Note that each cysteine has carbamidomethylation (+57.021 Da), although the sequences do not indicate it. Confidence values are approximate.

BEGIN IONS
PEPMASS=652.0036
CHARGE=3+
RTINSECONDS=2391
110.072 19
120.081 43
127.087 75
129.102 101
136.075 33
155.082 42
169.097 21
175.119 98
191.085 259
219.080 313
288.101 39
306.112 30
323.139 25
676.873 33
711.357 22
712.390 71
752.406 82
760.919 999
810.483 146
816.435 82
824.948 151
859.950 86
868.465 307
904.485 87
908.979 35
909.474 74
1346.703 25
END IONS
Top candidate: M[Oxidation]ASQPASNNARPPTVQIR (prob. 0.90)
Chemical formula: C80H136N28O27S
Monoisotopic mass: 1952.9850 Da
Explained intensity: 84%
Stretches of unproven order: M1-A2, S7-R11, P12-I17
Marked peaks: 175.12 is y1 | 810.48 is y7 | 676.87 is y12^2 | 712.39 is y13^2 | 760.92 is y14^2 | 824.95 is y15^2 | 868.47 is y16^2 | 219.08 is b2 | 306.11 is b3 | 752.41 is y14-17^2 | 816.44 is y15-17^2 | 859.95 is y16-17^2 | 155.08 is b2-64 | 288.10 is b3-18 | 191.09 is a2 | 169.10 is int(PA)

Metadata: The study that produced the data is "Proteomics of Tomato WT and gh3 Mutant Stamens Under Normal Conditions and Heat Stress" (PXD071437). Taxonomy: Solanum lycopersicum. The sample: strain: Micro-Tom; material: stamens from 10 mm floral buds. Digested with trypsin. Data were collected on Q Exactive.